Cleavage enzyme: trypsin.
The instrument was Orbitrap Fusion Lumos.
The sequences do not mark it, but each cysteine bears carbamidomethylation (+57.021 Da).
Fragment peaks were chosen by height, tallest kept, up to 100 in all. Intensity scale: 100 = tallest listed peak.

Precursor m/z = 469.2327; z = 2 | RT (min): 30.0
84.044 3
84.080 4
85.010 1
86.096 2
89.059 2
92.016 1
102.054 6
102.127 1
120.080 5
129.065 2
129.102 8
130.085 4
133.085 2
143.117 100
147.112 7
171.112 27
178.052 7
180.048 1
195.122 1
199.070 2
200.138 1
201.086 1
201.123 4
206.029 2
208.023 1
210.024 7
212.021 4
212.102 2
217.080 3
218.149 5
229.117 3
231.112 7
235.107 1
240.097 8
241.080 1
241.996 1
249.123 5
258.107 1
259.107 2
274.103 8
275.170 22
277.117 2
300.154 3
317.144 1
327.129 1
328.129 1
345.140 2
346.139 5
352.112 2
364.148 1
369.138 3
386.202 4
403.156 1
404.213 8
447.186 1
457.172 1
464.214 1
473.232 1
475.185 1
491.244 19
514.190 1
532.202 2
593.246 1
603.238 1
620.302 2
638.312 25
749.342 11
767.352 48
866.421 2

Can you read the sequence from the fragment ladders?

Neutral precursor mass: 936.451 Da, from m/z 469.2327 at charge 2+.

The y series goes from the C-terminus, and its starting value is water plus a proton (19.018):
y1 147.112: +128.094 = K
y2 218.149: +71.037 = A
y3 275.170: +57.021 = G
y4 404.213: +129.043 = E
y5 491.244: +87.031 = S
y6 638.312: +147.068 = F
y7 767.352: +129.040 = E
y8 866.421: +99.069 = V
Last y ion to MH+: 71.04 = A

b ions, from the N-terminus, starting at a proton (1.007):
b2 171.112: +170.105 = tentatively A + V, or G + L/I, order unknown
b3 300.154: +129.042 = E

The match is AVEFSEGAK (calculated mass 936.455 Da).

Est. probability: 99%
Matched peaks: immonium E-18 at 84.044, immonium K-17 at 84.080, immonium E at 102.054, immonium F at 120.080, internal GA at 129.065, y1-18 at 129.102, y1-17 at 130.085, a2 at 143.117, y1 at 147.112, b2 at 171.112, internal SE-18 at 199.070, y2-18 at 200.138, y2-17 at 201.123, internal SE at 217.080, y2 at 218.149, internal VE at 229.117, internal FS at 235.107, internal EGA-18 at 240.097, internal EF-28 at 249.123, internal EGA at 258.107, internal EF-18 at 259.107, internal SEG at 274.103, y3 at 275.170, internal EF at 277.117, b3 at 300.154, internal SEGA at 345.140, internal EFS-18 at 346.139, internal EFS at 364.148, y4-18 at 386.202, y4 at 404.213, y5-18 at 473.232, y5 at 491.244, y6-18 at 620.302, y6 at 638.312, y7-18 at 749.342, y7 at 767.352, y8 at 866.421